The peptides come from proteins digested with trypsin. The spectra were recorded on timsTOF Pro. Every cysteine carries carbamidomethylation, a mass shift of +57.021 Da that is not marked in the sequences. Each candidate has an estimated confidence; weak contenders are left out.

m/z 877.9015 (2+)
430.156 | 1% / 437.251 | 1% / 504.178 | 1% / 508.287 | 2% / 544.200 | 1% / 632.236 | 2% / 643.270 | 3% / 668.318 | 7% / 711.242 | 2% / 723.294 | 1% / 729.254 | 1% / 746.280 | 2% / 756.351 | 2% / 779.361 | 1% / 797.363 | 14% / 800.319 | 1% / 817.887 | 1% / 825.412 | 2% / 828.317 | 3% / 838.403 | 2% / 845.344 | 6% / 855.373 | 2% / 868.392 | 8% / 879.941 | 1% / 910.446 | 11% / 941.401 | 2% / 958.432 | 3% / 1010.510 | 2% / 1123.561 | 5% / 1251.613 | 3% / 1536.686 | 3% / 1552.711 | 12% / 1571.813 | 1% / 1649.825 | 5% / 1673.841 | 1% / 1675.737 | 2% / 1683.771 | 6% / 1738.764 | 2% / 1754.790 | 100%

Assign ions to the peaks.
437.25 y3
508.29 y4
668.32 y5
797.36 y6
910.45 y7
1123.56 y9
1251.61 y10
1552.71 y13
504.18 b5
632.24 b6
746.28 b7
845.34 b8
958.43 b9
729.25 b7-NH3
828.32 b8-NH3
941.40 b9-NH3
1754.79 precursor
430.16 int(N[Deamidated]GEQ)

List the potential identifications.
AMN[Deamidated]GEQNVIECAYVR, good

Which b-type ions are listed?
b5, b6, b7, b8 and b9.